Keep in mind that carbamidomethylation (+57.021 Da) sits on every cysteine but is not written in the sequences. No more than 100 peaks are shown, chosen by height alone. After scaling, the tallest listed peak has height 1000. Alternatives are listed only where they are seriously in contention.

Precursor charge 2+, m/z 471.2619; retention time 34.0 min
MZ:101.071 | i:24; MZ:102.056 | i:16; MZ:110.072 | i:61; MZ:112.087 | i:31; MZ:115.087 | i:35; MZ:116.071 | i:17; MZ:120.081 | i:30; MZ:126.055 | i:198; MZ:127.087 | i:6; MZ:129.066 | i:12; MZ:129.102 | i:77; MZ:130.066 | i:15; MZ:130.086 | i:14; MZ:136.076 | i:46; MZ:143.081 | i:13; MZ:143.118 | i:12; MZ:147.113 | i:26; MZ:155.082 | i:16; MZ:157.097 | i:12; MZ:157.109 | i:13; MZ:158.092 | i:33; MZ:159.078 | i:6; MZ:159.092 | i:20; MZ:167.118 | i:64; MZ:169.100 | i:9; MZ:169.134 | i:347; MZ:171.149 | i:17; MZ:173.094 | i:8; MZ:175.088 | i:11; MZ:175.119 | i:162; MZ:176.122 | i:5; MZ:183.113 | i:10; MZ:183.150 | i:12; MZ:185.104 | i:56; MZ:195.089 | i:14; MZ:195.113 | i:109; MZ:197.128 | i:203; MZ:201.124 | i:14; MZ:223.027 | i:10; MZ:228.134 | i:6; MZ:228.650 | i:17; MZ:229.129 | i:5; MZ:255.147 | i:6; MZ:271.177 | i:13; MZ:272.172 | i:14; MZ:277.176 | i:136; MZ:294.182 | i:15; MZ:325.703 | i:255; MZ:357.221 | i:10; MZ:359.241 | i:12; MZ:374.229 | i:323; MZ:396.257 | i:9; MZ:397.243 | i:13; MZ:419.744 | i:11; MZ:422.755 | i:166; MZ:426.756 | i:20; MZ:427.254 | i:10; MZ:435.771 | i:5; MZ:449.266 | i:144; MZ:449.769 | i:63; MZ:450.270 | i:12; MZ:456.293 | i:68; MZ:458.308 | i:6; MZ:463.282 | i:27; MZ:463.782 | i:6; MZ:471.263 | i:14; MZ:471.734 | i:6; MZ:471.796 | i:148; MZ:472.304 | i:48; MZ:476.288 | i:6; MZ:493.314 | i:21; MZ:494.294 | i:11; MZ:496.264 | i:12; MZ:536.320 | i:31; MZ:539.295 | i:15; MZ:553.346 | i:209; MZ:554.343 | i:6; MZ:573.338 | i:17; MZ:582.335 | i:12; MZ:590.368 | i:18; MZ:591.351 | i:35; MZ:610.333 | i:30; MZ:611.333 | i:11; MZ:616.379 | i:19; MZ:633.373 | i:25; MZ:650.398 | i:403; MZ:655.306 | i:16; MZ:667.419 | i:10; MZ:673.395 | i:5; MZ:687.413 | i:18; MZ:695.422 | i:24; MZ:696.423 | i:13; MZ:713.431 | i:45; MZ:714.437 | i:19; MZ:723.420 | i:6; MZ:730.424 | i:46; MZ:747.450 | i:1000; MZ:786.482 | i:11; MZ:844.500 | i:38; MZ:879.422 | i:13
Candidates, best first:
#1 PPPPPPN[Deamidated]PK (doubtful, 20%)
#2 PPPPPPNPK picked at isotope +1 (doubtful, 15%)
#3 none of these (leaning, 65%)
The 1 Da shift has two readings: isotope or deamidation.
Observed mass: 940.509 Da
Fragment assignments (first sequence): b2 (195.113); y1-H2O (129.102); a2 (167.118); y1 (147.113); y1-NH3 (130.086)

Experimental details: The origin of the sample is Homo sapiens. Sample conditions: material: colon tissue; method: LC-MS/MS, Q Exactive HF. Fragmentation used: HCD.